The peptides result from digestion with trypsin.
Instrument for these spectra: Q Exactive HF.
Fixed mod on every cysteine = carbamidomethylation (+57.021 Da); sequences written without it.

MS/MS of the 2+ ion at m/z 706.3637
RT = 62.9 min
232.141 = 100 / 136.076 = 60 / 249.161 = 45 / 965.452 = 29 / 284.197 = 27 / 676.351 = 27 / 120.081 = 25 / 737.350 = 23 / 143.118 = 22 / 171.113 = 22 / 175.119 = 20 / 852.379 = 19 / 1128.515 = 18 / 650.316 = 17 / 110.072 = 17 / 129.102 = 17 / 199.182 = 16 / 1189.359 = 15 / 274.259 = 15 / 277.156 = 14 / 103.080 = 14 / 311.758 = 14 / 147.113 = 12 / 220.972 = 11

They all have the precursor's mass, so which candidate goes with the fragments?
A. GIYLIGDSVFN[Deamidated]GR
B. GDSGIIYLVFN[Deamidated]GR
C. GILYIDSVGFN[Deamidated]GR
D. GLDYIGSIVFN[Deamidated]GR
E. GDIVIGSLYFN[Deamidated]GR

(C)

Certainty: very high
Explained peaks:
imm F: 120.081
imm Y: 136.076
a2: 143.118
b2: 171.113
y1: 175.119
y2: 232.141
LY-CO internal: 249.161
LY internal: 277.156
b3: 284.197
y6: 650.316
y7: 737.350
y8: 852.379
y9: 965.452
y10: 1128.515